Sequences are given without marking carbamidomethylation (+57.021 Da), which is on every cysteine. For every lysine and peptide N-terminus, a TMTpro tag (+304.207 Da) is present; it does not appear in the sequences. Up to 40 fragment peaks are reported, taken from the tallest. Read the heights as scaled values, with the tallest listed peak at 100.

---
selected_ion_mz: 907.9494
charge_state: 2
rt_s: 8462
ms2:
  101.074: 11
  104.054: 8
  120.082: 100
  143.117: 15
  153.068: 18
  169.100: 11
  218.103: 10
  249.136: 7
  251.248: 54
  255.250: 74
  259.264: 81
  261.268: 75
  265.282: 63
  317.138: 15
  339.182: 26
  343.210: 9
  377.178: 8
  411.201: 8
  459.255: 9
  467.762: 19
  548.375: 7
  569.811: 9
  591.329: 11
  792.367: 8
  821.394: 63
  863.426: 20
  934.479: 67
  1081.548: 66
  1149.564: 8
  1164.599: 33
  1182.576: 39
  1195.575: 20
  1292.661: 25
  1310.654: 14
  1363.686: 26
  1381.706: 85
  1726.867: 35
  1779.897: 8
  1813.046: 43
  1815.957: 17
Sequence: SAQDDIFTQAVNMA
Conf.: probable, 90%
Molecular formula: C71[13C]7H124N18[15N]2O27S
Calculated mass: 1813.8841 Da
Bonds covered: 4 of 13
Observed mass: 1813.884 Da
Fragment ions:
mz,ion
104.054,M immonium
120.082,F immonium
821.394,b5
934.479,b6
1081.548,b7
1310.654,b9
1363.686,b10-H2O

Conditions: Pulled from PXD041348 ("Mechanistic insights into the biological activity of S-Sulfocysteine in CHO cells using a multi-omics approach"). The sample originates from Cricetulus griseus. Sample details: run type: fraction series; strain: CHO-K1 GS; material: cells; extract: tryptic peptides, high pH reversed-phase fraction; fraction: fraction 2. The protein sample was treated with trypsin for digestion. Spectrometer: timsTOF Pro.